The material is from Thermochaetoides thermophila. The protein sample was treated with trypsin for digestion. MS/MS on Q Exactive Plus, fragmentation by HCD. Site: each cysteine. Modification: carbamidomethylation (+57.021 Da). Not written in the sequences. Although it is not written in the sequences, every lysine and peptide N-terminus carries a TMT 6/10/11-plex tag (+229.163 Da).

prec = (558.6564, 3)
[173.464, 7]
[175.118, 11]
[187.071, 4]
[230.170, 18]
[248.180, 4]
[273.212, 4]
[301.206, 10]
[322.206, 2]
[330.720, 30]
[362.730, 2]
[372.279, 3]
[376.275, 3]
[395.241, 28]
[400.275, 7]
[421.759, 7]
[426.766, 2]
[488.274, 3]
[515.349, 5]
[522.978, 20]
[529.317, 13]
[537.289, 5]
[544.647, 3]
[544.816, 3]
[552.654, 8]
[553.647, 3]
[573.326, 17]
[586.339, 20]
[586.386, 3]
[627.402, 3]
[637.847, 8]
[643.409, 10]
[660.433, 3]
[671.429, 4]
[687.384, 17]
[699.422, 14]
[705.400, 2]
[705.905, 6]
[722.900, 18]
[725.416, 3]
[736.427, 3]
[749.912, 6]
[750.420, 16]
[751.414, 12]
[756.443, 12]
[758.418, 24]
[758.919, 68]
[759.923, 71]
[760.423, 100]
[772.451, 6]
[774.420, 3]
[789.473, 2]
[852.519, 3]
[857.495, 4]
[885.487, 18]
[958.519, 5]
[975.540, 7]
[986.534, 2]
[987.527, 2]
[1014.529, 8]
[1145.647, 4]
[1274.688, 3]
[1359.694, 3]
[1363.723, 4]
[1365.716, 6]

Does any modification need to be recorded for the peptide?
No, there is none to report.

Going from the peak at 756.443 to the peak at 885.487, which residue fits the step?
The two peaks differ by 129.044; this matches glutamate (E), residue mass 129.043.

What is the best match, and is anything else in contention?
AVEGIGEEGAKR - near certain

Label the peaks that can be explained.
[(175.12, "y1"), (187.07, "internal-EG"), (230.17, "tag ion"), (273.21, "a1"), (301.21, "b1"), (322.21, "y4-NH3(2+)"), (330.72, "y4(2+)"), (372.28, "a2"), (395.24, "y5(2+)"), (400.28, "b2"), (488.27, "y7(2+)"), (515.35, "y2-NH3"), (529.32, "b3"), (544.82, "y8(2+)"), (552.65, "precursor-H2O(3+)"), (573.33, "y9(2+)"), (586.34, "b4"), (586.39, "y3-NH3"), (637.85, "y10(2+)"), (643.41, "y4-NH3"), (660.43, "y4"), (671.43, "a5"), (687.38, "y11(2+)"), (699.42, "b5"), (750.42, "b11(2+)"), (756.44, "b6"), (772.45, "y5-NH3"), (789.47, "y5"), (857.50, "a7"), (885.49, "b7"), (958.52, "y7-NH3"), (975.54, "y7"), (986.53, "a8"), (1014.53, "b8"), (1145.65, "y9"), (1274.69, "y10")]

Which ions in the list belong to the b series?
b1, b2, b3, b4, b5, b6, b7, b8 and b11.